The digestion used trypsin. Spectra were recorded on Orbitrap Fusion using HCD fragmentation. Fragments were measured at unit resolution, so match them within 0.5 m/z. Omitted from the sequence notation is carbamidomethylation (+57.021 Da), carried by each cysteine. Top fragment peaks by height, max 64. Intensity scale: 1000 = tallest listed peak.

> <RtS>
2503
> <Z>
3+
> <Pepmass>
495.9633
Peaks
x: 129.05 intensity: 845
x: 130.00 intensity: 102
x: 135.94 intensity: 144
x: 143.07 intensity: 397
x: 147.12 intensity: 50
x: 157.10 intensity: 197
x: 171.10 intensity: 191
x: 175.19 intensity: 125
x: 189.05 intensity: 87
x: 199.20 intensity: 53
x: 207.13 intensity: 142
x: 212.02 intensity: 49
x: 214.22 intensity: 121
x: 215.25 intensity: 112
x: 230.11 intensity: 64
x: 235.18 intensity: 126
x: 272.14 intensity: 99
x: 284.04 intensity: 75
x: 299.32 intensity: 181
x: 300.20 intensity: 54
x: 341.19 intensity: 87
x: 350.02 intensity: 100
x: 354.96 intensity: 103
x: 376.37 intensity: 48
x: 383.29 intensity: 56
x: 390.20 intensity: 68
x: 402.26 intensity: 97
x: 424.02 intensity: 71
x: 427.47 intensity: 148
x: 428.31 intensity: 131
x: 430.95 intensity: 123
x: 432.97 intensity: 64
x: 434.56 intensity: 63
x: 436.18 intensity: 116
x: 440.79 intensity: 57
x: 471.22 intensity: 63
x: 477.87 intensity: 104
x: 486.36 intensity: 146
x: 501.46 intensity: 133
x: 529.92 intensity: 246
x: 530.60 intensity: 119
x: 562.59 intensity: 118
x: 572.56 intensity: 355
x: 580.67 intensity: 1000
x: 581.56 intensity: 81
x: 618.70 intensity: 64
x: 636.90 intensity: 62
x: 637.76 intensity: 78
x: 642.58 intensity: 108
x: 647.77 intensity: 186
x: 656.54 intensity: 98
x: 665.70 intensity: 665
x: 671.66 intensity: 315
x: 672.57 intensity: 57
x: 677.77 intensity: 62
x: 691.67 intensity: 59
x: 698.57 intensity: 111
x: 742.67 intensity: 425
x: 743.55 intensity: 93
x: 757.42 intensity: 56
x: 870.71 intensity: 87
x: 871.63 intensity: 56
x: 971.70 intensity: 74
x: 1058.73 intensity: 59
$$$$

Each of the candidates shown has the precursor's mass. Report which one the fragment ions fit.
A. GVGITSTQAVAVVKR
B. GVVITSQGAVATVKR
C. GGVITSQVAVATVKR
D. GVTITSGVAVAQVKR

Option A.

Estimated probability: 99%
Fragment ions: a2+ (129.05), b2+ (157.10), y1+ (175.19), b3+ (214.22), a4+ (299.32), y3+ (402.26), y8++ (436.18), y9++ (486.36), y4+ (501.46), y10++ (529.92), y5+ (572.56), y11++ (580.67), y12++ (636.90), b14++ or y13-H2O++ (656.54), y13++ (665.70), y6+ (671.66), y6+ iso1 (672.57), y7+ (742.67), y7+ iso1 (743.55), y8+ (870.71), y8+ iso1 (871.63), y9+ (971.70), y10+ (1058.73)